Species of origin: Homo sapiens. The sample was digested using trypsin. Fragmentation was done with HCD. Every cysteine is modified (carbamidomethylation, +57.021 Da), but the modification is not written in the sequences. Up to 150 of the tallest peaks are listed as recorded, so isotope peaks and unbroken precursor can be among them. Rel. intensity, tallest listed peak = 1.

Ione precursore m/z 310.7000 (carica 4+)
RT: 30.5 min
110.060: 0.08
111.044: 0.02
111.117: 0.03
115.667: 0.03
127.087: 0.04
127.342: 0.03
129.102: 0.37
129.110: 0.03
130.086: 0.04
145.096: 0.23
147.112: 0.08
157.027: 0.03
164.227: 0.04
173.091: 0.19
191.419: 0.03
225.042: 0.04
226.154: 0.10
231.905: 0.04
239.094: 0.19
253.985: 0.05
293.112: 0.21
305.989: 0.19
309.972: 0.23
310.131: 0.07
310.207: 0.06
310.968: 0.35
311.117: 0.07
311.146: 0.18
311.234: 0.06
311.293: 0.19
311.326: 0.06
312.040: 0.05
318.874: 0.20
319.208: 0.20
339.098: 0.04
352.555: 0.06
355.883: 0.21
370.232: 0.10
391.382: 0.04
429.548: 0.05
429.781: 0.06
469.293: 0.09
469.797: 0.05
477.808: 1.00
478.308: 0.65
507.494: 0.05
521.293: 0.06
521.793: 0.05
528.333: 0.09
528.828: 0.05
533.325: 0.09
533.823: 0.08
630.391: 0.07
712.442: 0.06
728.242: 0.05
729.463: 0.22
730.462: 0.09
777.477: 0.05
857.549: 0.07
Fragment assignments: 477.808 y8++ | 478.308 y8++ M+1 | 129.102 y1-H2O | 145.096 int. AT-CO | 729.463 y6 | 318.874 y8+++ | 319.208 y8+++ M+1 | 173.091 int. AT | 226.154 int. PK | 469.293 y8-NH3++ | 528.333 y9++ | 730.462 y6 M+1 | 147.112 y1 | 857.549 y7 | 630.391 y5 | 712.442 y6-NH3 | 352.555 y9+++ | 469.797 y8-NH3++ M+1 | 130.086 y1-NH3
Plausible peptides:
1) IATPKVKNQLK (almost certain)
Mods: none
Molecular formula: C56H102N16O15
Theoretical neutral mass: 1238.7711 Da
Precursor error: -0.1 ppm
Species: Homo sapiens
Neutral mass: 1238.771 Da
Order not fixed by the main ion series: I1-A2, K7-L10